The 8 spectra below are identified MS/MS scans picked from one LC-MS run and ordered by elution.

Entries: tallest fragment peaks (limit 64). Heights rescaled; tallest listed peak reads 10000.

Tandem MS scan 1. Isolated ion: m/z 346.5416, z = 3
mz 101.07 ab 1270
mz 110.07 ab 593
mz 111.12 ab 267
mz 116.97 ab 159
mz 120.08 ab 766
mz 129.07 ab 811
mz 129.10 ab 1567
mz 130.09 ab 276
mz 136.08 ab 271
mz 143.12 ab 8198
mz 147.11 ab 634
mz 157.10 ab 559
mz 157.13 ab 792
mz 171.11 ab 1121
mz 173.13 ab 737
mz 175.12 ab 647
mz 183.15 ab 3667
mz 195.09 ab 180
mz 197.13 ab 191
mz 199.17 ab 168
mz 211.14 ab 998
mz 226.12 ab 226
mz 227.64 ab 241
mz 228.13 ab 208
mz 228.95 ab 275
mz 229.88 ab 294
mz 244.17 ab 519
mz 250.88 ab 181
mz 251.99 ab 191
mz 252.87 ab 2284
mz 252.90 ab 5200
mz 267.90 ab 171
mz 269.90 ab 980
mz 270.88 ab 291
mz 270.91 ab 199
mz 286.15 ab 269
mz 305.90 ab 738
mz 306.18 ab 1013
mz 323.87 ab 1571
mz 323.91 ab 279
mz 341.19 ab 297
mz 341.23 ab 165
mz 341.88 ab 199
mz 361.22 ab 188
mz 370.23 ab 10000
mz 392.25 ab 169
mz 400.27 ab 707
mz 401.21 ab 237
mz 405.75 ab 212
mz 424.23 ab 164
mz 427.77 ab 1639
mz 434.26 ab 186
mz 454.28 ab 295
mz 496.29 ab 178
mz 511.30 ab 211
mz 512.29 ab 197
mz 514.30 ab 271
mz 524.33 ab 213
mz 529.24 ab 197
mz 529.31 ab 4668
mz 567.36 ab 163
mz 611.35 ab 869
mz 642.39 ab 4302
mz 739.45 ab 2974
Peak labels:
175.12  y(1)+
401.21  y(3)+
514.30  y(4)+
642.39  y(5)+
739.45  y(6)+
370.23  y(6)++
405.75  y(7)++
228.13  b(2)+
286.15  y(2)-H2O+
496.29  y(4)-H2O+
361.22  y(6)-H2O++
101.07  a(1)+
Top hit: QVAPKLPER
Probability: 99%
Elemental formula: C46H80N14O13 | Error: +0.0 ppm

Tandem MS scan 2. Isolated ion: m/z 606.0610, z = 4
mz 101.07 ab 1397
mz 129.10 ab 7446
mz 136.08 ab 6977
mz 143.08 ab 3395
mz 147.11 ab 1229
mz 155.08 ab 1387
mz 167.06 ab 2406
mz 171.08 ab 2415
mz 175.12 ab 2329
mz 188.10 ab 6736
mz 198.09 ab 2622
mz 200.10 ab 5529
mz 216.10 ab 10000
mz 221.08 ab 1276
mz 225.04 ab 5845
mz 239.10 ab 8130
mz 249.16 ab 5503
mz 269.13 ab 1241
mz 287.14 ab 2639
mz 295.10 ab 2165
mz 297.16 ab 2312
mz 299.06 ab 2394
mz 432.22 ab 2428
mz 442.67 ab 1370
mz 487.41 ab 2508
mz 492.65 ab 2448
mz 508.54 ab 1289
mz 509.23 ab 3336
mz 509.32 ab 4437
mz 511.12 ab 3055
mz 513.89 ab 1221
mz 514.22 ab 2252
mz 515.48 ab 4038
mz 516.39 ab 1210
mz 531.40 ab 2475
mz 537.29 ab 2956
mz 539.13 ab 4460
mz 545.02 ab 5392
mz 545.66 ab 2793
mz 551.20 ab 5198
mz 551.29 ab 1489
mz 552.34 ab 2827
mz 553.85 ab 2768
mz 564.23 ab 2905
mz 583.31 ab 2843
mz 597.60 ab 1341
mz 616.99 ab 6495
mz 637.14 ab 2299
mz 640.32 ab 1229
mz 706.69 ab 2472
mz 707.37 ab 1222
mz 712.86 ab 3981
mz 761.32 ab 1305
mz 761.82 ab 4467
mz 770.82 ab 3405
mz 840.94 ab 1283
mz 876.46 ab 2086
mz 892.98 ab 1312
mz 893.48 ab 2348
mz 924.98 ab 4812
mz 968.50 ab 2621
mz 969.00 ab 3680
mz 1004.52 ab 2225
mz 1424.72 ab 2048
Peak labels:
147.11  y(1)+
509.32  y(4)+
1424.72  y(13)+
712.86  y(13)++
840.94  y(16)++
876.46  y(17)++
924.98  y(18)++
616.99  y(18)+++
968.50  y(19)++
216.10  b(2)+
287.14  b(3)+
129.10  y(1)-H2O+
198.09  b(2)-H2O+
269.13  b(3)-H2O+
188.10  a(2)+
200.10  int(AGA)
297.16  int(PAGA)
101.07  Q immonium
969.00  y(19)++ isotope
Top hit: NTAQASPAGAKPGIADSVM(ox)EPHKK
Probability: 90%
Elemental formula: C102H169N31O35S | Error: +1.3 ppm

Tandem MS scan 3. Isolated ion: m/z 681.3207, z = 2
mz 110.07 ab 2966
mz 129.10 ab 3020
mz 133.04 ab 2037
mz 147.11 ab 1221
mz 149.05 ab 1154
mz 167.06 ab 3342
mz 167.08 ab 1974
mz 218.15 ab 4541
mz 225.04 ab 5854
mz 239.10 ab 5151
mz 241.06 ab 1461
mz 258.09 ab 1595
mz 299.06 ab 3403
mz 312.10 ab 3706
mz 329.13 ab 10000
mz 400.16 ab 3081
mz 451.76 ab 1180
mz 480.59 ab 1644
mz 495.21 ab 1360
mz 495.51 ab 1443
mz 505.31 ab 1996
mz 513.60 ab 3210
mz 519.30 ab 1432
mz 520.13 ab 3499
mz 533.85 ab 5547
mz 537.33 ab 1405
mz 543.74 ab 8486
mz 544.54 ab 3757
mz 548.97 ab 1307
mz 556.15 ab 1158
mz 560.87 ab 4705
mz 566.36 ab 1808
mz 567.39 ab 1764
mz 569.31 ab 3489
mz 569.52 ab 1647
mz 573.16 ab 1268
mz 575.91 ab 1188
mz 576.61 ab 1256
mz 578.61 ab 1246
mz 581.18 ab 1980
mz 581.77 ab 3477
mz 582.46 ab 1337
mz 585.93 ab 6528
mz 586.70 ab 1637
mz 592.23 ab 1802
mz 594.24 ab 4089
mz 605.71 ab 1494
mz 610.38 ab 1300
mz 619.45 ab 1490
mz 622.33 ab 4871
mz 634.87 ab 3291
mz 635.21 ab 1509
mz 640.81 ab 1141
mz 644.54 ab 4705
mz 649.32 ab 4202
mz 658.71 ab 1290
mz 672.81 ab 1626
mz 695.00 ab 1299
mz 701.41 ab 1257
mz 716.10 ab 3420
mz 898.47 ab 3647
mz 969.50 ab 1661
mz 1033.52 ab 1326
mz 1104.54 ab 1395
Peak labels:
147.11  y(1)+
218.15  y(2)+
1033.52  y(9)+
1104.54  y(10)+
258.09  b(2)+
329.13  b(3)+
400.16  b(4)+
129.10  y(1)-H2O+
133.04  a(1)+
649.32  prec-CH4SO++
672.81  prec-NH3++
110.07  H immonium
Top hit: C(cam)PAAM(ox)TVM(ox)HLAK
Probability: 90%
Elemental formula: C56H96N16O17S3 | Error: -2.4 ppm

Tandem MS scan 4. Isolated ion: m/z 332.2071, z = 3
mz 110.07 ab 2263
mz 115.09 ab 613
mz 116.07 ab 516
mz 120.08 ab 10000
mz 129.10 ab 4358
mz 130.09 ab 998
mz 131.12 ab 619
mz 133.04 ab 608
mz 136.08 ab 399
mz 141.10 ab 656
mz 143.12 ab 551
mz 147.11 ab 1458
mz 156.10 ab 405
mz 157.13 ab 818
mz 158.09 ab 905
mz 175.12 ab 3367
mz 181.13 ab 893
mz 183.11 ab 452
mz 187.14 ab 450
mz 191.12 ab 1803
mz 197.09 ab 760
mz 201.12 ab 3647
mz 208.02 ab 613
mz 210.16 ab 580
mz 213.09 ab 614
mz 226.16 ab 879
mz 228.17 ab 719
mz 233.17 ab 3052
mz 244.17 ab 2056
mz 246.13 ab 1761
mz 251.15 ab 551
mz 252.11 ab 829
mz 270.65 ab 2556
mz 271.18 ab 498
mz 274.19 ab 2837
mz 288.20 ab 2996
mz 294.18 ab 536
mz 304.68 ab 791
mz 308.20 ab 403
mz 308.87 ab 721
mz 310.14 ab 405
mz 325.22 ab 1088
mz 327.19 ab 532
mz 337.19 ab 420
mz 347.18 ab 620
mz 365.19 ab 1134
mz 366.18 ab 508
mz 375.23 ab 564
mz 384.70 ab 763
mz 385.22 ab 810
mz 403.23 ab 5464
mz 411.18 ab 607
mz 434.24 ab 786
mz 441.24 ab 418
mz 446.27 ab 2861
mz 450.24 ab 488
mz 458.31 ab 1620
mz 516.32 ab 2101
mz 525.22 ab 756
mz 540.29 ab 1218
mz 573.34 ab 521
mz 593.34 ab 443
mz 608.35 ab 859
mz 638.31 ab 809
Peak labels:
175.12  y(1)+
288.20  y(2)+
458.31  y(4)+
573.34  y(5)+
228.17  b(2)+
325.22  b(3)+
158.09  y(1)-NH3+
271.18  y(2)-NH3+
210.16  b(2)-H2O+
308.20  b(3)-NH3+
Top hit: KVPPDGLLR
Probability: 99%
Elemental formula: C45H79N13O12 | Error: +2.4 ppm

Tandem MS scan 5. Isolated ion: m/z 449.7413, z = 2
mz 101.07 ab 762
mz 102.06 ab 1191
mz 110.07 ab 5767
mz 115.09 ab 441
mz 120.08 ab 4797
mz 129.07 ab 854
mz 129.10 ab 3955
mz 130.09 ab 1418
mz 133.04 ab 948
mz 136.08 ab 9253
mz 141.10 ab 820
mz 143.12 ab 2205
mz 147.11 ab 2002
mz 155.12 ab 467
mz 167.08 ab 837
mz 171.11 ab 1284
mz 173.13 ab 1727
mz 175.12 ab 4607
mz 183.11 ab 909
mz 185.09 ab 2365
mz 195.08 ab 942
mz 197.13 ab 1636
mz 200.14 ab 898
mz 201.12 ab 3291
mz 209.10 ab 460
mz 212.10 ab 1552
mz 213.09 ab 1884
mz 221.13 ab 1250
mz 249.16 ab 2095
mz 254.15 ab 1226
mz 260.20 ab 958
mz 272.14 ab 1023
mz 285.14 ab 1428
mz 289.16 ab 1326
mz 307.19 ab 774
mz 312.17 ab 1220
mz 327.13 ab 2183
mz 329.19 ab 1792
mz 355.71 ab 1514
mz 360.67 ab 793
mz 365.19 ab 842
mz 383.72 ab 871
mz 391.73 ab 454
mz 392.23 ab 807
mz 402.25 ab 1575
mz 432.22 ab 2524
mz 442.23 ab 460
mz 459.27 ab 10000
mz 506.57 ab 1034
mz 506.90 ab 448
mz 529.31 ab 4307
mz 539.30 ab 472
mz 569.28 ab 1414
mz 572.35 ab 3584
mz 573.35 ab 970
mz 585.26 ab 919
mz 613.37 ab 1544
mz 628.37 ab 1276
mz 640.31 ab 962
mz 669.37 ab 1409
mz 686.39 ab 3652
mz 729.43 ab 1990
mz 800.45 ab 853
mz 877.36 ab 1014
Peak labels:
175.12  y(1)+
289.16  y(2)+
402.25  y(3)+
459.27  y(4)+
572.35  y(5)+
686.39  y(6)+
392.23  y(7)++
213.09  b(2)+
327.13  b(3)+
272.14  y(2)-NH3+
669.37  y(6)-NH3+
383.72  y(7)-NH3++
195.08  b(2)-H2O+
185.09  a(2)+
Top hit: DPNLGLNR
Probability: 99%
Elemental formula: C37H63N13O13 | Error: +1.4 ppm

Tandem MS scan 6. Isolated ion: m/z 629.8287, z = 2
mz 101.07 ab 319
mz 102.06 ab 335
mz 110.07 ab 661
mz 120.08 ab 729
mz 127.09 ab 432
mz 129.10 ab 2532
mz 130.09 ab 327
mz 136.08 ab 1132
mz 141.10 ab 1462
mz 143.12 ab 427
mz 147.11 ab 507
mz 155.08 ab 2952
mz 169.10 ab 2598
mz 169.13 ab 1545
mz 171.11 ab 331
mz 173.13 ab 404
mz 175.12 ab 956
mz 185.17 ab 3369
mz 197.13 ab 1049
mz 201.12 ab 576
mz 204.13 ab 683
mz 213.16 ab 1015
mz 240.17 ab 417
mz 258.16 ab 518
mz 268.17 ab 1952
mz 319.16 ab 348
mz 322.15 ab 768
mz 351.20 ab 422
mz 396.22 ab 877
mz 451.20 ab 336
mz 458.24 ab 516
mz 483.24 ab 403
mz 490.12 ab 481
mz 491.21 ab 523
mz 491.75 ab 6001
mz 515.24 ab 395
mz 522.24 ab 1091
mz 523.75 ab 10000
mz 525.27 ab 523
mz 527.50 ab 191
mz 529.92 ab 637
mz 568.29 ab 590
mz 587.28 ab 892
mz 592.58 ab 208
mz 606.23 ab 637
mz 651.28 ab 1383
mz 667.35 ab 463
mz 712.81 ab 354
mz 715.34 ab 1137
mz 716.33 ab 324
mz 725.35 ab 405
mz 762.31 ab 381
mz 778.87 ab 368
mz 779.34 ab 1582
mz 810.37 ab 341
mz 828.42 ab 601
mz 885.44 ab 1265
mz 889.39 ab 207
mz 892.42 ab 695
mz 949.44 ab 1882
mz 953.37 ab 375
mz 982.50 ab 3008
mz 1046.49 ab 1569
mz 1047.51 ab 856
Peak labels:
175.12  y(1)+
322.15  y(2)+
451.20  y(3)+
522.24  y(4)+
651.28  y(5)+
779.34  y(6)+
892.42  y(7)+
949.44  y(8)+
1046.49  y(9)+
523.75  y(9)++
213.16  b(2)+
258.16  y(2)-CH4SO+
458.24  y(4)-CH4SO+
587.28  y(5)-CH4SO+
715.34  y(6)-CH4SO+
762.31  y(6)-NH3+
828.42  y(7)-CH4SO+
885.44  y(8)-CH4SO+
982.50  y(9)-CH4SO+
491.75  y(9)-CH4SO++
185.17  a(2)+
268.17  int(PGL)
396.22  int(PGLQ)
525.27  int(PGLQE)
101.07  Q immonium
102.06  E immonium
Top hit: LVPGLQEAEM(ox)R
Probability: 99%
Elemental formula: C53H91N15O18S | Error: +3.3 ppm

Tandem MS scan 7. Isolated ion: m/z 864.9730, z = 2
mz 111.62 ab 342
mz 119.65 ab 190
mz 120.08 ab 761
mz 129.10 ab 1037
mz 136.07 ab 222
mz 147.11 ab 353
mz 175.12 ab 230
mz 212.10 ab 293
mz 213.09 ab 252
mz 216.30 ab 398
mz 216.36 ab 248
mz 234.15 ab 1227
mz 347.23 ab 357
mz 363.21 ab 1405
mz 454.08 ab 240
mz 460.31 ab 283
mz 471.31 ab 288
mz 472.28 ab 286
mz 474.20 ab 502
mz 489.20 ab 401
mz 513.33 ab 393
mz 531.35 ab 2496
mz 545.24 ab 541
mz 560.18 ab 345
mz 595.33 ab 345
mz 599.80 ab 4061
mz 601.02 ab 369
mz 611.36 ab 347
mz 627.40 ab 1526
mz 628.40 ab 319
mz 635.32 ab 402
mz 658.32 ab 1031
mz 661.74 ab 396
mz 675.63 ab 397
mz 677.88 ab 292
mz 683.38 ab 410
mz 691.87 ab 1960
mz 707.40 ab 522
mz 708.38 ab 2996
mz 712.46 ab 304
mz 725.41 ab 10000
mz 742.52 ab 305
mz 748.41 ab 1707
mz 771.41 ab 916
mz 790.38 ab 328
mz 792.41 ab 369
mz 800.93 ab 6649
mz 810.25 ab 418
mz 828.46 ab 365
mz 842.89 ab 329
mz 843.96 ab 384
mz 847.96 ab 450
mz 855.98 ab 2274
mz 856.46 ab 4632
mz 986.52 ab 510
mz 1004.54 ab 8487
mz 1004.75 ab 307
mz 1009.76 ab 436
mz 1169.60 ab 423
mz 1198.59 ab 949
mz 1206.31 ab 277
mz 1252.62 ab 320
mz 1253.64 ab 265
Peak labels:
147.11  y(1)+
234.15  y(2)+
347.23  y(3)+
460.31  y(4)+
531.35  y(5)+
1004.54  y(9)+
513.33  b(4)+
725.41  b(6)+
1198.59  b(10)+
599.80  b(10)++
635.32  b(11)++
691.87  b(12)++
748.41  b(13)++
129.10  y(1)-H2O+
986.52  y(9)-H2O+
707.40  b(6)-H2O+
708.38  b(6)-NH3+
1252.62  b(11)-NH3+
855.98  prec-H2O++
856.46  prec-NH3++
212.10  int(PN)
213.09  int(PD)
474.20  int(DPNF)
545.24  int(PNFDA)
658.32  int(PNFDAL)
120.08  F immonium
Top hit: RSLRPDPNFDALISK
Probability: 99%
Elemental formula: C76H125N23O23 | Error: -0.2 ppm

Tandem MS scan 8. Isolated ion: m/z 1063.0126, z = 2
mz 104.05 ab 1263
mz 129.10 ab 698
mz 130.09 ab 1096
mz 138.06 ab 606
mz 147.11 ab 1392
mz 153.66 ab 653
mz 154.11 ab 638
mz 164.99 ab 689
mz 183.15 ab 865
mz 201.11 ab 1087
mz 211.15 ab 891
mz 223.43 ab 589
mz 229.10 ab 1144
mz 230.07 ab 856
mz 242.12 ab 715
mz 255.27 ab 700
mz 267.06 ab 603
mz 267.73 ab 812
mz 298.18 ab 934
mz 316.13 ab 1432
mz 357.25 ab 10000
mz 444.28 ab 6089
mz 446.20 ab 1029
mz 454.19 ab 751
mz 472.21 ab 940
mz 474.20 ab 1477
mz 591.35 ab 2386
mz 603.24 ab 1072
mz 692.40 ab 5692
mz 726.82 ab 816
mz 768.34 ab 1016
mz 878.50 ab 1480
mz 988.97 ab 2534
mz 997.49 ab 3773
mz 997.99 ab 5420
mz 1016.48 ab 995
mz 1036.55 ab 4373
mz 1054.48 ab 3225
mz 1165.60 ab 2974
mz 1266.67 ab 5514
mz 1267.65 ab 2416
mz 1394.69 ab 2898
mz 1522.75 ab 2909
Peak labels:
147.11  y(1)+
357.25  y(3)+
444.28  y(4)+
591.35  y(5)+
692.40  y(6)+
878.50  y(8)+
1036.55  y(10)+
1165.60  y(11)+
1266.67  y(12)+
1394.69  y(13)+
1522.75  y(14)+
997.49  y(19)++
229.10  b(2)+
316.13  b(3)+
474.20  b(5)+
603.24  b(6)+
129.10  y(1)-H2O+
130.09  y(1)-NH3+
988.97  y(19)-NH3++
201.11  a(2)+
446.20  a(5)+
1054.48  prec-NH3++
242.12  int(PSG)
298.18  int(SPL)
104.05  M immonium
997.99  y(19)++ isotope
Top hit: MPSGTEQQTEGTSVTFSPLK
Probability: 99%
Elemental formula: C90H145N23O34S | Error: +2.9 ppm

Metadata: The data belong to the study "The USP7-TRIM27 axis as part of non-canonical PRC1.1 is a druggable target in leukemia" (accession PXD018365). Origin (species): Homo sapiens. The sample: strain: K562; genotype: expressing GFP-RING1B; treatment: vehicle (DMSO); extract: GFP-Trap pull-down. Digestion protease: trypsin. Fragmentation: HCD; instrument: Q Exactive.